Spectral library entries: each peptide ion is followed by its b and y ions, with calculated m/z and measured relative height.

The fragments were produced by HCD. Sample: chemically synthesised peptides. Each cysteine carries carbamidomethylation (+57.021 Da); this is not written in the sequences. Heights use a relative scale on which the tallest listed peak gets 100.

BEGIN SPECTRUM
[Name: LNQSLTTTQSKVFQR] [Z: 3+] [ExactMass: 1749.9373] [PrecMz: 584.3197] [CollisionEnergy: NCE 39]
mz int label
175.119 37 y1
228.134 43 b2
303.178 22 y2
339.208 3 y5++
356.193 8 b3
382.724 5 y6++
446.754 7 y7++
450.246 77 y3
497.277 36 y8++
547.801 34 y9++
549.314 78 y4
598.325 43 y10++
654.867 13 y11++
677.409 40 y5
698.383 13 y12++
758.404 1 b7
762.412 2 y13++
764.441 100 y6
819.434 3 y14++
892.500 65 y7
993.548 64 y8
1094.595 49 y9
1195.643 46 y10
1308.727 9 y11
1395.759 7 y12
END SPECTRUM

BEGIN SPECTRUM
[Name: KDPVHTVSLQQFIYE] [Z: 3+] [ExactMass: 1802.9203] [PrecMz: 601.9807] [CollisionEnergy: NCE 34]
mz int label
148.060 45 y1
244.129 12 b2
289.158 1 b5++
311.124 100 y2
339.682 1 b6++
341.182 1 b3
389.216 3 b7++
424.208 2 y3
432.732 5 b8++
440.250 5 b4
489.274 8 b9++
553.304 27 b10++
577.309 6 b5
617.333 51 b11++
678.357 2 b6
690.867 25 b12++
747.409 4 b13++
777.425 5 b7
864.457 2 b8
977.541 4 b9
1105.600 7 b10
1233.659 3 b11
1380.727 1 b12
END SPECTRUM

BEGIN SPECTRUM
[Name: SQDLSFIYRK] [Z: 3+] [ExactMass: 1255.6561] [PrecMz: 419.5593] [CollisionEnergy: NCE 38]
mz int label
147.113 9 y1
216.098 21 b2
233.642 2 y3++
290.184 4 y4++
303.214 14 y2
331.125 18 b3
363.719 6 y5++
407.235 7 y6++
463.777 1 y7++
466.277 100 y3
531.241 1 b5
579.361 84 y4
726.430 45 y5
813.462 67 y6
926.546 5 y7
1041.573 2 y8
END SPECTRUM

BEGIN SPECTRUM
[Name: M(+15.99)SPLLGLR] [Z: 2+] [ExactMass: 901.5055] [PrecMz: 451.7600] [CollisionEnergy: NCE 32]
mz int label
175.119 10 y1
235.075 21 b2
288.203 2 y2
332.127 2 b3
334.726 23 y6++
345.224 27 y3
378.242 1 y7++
445.212 1 b4
458.309 50 y4
571.393 25 y5
668.445 100 y6
755.477 12 y7
END SPECTRUM

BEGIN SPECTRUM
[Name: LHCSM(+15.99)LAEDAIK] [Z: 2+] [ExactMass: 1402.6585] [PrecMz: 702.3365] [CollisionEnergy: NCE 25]
mz int label
147.113 13 y1
251.150 100 b2
260.197 6 y2
331.234 10 y3
411.181 23 b3
415.188 1 b7++
446.261 7 y4
479.710 1 b8++
498.213 2 b4
537.223 8 b9++
572.742 7 b10++
575.304 5 y5
577.265 4 y10++
629.284 2 b11++
645.248 4 b5
645.794 79 y11++
646.341 4 y6
758.332 5 b6
759.425 5 y7
829.370 4 b7
906.460 4 y8
958.412 4 b8
993.492 21 y9
1073.439 8 b9
1144.476 14 b10
1153.523 89 y10
1257.560 10 b11
END SPECTRUM